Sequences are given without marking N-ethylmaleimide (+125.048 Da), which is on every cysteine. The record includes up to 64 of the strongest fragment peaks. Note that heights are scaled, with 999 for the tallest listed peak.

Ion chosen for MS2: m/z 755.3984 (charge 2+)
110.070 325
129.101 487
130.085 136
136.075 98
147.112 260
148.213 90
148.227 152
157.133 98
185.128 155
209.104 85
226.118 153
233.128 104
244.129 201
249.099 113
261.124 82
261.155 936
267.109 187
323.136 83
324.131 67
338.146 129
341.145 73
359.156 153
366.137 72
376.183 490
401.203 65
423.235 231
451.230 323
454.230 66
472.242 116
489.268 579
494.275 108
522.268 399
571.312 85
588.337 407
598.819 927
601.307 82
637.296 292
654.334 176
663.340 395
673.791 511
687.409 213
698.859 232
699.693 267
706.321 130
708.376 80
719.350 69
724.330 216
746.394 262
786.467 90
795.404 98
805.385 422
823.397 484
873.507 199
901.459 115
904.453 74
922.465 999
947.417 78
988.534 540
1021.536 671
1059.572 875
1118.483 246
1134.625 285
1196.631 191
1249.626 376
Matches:
1) LAEHADSVVVLDNK, 0.99
Modified residues: none
Chemical formula: C65H108N18O23
Error: -0.8 ppm
Share of listed intensity explained: 83%
Cleavages seen: 13 of 13
Observed mass: 1508.782 Da
Annotation:
y1	147.112
y2	261.155
y3	376.183
y4	489.268
y5	588.337
y6	687.409
y7	786.467
y8	873.507
y9	988.534
y10	1059.572
y11	1196.631
y11++	598.819
y12++	663.340
y13++	698.859
b2	185.128
b4	451.230
b5	522.268
b6	637.296
b7	724.330
b8	823.397
b9	922.465
b10	1021.536
b11	1134.625
y1-H2O	129.101
y1-NH3	130.085
y2-NH3	244.129
y3-NH3	359.156
y4-NH3	472.242
y5-NH3	571.312
y12-H2O++	654.334
b7-H2O	706.321
b8-H2O	805.385
b9-H2O	904.453
a2	157.133
a4	423.235
a5	494.275
a8	795.404
parent-H2O++	746.394
int HA	209.104
int EH-H2O	249.099
int EH	267.109
int HAD	324.131
int AEH	338.146
int DSVV	401.203
imm H	110.070

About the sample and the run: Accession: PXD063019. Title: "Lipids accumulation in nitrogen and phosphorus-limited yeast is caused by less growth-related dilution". Organisms in this study: Yarrowia lipolytica and Rhodotorula toruloides. Sample details: strain: IFO0880; material: cells; method: label-free data-dependent acquisition, Orbitrap Fusion Lumos. enzyme=trypsin. The fragmentation method was HCD.